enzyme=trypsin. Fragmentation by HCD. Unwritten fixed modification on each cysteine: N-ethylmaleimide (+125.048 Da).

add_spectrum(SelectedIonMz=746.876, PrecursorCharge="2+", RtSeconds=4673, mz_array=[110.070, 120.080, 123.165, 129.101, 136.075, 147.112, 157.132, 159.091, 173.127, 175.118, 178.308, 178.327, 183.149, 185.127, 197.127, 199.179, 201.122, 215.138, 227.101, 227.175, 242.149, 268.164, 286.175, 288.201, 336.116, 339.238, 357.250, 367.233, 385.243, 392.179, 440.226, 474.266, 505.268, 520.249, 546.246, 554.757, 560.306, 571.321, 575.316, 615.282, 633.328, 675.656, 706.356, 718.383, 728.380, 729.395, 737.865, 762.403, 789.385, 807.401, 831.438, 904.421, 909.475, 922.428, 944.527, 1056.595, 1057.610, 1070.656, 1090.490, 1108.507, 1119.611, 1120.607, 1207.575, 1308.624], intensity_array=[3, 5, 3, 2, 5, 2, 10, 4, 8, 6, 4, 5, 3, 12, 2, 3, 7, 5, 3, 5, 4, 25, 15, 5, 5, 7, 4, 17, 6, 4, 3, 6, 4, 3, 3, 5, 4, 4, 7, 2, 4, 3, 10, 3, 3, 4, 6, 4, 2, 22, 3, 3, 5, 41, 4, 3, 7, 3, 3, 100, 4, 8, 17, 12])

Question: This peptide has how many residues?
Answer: 13 residues long.

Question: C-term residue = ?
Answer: Residue: arginine (R).

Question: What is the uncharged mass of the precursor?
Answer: 1491.737 Da, found by subtracting 1.00728 from the m/z and multiplying the difference by 2.

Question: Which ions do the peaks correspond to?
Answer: 157.132 a2; 159.091 immonium W; 173.127 internal-TV-CO; 175.118 y1; 185.127 b2; 197.127 internal-LT-H2O; 201.122 internal-TV; 215.138 internal-LT; 268.164 b3-H2O; 286.175 b3; 288.201 y2; 357.250 a4; 367.233 b4-H2O; 385.243 b4; 474.266 y4; 546.246 y9-NH3++; 554.757 y9++; 571.321 b5; 575.316 y5; 706.356 y6; 737.865 prec-H2O++; 789.385 y7-H2O; 807.401 y7; 904.421 y8-H2O; 922.428 y8; 1090.490 y9-H2O; 1108.507 y9; 1207.575 y10; 1308.624 y11

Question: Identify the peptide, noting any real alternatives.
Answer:
1) ALTVWDTMTGEIR: 99%